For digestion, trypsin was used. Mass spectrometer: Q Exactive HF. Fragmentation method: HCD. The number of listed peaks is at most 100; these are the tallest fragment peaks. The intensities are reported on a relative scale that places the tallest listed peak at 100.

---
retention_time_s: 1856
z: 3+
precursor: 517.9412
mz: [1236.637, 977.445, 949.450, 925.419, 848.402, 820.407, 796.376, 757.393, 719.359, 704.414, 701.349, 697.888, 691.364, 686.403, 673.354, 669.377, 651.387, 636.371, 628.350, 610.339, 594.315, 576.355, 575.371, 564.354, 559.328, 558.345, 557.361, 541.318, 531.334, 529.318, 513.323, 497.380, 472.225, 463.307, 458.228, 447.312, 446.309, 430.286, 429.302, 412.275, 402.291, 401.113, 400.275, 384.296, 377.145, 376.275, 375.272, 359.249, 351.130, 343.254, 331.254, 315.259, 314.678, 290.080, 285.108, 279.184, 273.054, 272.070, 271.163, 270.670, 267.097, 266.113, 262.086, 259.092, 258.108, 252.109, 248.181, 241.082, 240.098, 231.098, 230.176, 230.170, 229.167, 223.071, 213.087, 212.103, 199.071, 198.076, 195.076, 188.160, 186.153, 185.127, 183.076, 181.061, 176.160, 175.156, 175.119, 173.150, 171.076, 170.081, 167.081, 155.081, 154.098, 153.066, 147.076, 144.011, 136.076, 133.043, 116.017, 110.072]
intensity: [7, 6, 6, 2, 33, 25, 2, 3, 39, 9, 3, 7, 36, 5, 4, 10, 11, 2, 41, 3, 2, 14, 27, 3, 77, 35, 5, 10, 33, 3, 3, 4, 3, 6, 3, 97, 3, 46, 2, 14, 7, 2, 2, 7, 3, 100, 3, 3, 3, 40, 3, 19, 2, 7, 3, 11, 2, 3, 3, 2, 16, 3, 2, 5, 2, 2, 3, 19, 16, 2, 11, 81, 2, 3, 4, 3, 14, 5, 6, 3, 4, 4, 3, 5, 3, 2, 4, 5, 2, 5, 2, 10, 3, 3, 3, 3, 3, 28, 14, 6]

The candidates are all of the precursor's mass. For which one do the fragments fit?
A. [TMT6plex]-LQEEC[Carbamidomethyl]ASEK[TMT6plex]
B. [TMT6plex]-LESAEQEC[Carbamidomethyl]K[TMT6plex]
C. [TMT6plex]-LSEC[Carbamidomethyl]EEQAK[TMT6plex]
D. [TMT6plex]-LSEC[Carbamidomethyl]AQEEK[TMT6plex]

C: [TMT6plex]-LSEC[Carbamidomethyl]EEQAK[TMT6plex]. Compare the matched b and y ions: 2 for A, 3 for B, 10 for C and 5 for D.

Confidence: 0.99
Fragment annotation: 133.043: immonium C(cam), 230.170: intact tag, 231.098: internal EE-CO, 240.098: internal EQ-H2O, 241.082: internal EE-H2O, 258.108: internal EQ, 259.092: internal EE, 262.086: internal EC[Carbamidomethyl]-CO, 272.070: internal EC[Carbamidomethyl]-H2O, 290.080: internal EC[Carbamidomethyl], 315.259: a1, 343.254: b1, 359.249: y1-NH3, 376.275: y1, 402.291: a2, 412.275: b2-H2O, 429.302: y2-H2O, 430.286: b2, 447.312: y2, 531.334: a3, 541.318: b3-H2O, 557.361: y3-H2O, 558.345: y3-NH3, 559.328: b3, 575.371: y3, 686.403: y4-H2O, 691.364: a4, 701.349: b4-H2O, 704.414: y4, 719.359: b4, 820.407: a5, 848.402: b5, 949.450: a6, 977.445: b6